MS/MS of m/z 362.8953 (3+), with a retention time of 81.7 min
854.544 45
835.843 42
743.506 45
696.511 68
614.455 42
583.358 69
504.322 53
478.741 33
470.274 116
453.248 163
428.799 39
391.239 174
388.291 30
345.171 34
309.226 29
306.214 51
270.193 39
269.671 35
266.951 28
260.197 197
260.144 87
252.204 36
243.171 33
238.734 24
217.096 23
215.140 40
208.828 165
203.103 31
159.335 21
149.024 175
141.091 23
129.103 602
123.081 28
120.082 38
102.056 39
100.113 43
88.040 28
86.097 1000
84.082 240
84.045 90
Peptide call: KQVNILMKL
Match confidence: very strong, 99%
Modified residues: none
Monoisotopic mass: 1085.6631 Da
Mass error: +0.9 ppm
Explained intensity: 54%
Bond coverage: 4 of 8
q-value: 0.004
Source protein: Exocyst complex component 1 (EXOC1, Q9NV70)
Location: 212-220
Organism: Homo sapiens
Fragment matches: 260.197 [y2] | 391.239 [y3] | 504.322 [y4] | 470.274 [b4] | 583.358 [b5] | 243.171 [y2-NH3] | 453.248 [b4-NH3] | 260.144 [internal MK] | 84.045 [Imm-Q-NH3] | 84.082 [Imm-K-NH3] | 86.097 [Imm-L/I]

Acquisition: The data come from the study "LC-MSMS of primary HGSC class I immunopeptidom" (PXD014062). The analysed material came from Homo sapiens. The workflow contained no protease digestion step. Instrument = Q Exactive HF.